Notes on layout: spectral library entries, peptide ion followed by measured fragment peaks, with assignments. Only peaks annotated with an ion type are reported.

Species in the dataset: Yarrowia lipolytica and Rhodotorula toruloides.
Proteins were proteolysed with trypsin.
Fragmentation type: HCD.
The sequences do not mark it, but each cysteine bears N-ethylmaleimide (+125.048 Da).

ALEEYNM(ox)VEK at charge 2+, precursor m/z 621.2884
136.074[21] = Imm-Y
147.111[15] = y1
157.132[97] = a2
185.127[62] = b2
636.305[27] = y5
799.362[37] = y6
864.404[29] = y7-CH4SO
928.406[52] = y7
1057.447[100] = y8
Confidence: 99%

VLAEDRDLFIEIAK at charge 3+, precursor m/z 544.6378
120.081[1] = Imm-F
129.102[2] = y1-H2O
147.113[3] = y1
185.165[24] = a2
213.160[8] = b2
218.150[4] = y2
331.235[2] = y3
460.278[2] = y4
552.825[2] = y9^2+
573.362[2] = y5
610.338[5] = y10^2+
674.860[8] = y11^2+
710.378[100] = y12^2+
720.429[1] = y6
766.920[32] = y13^2+
Confidence: 99%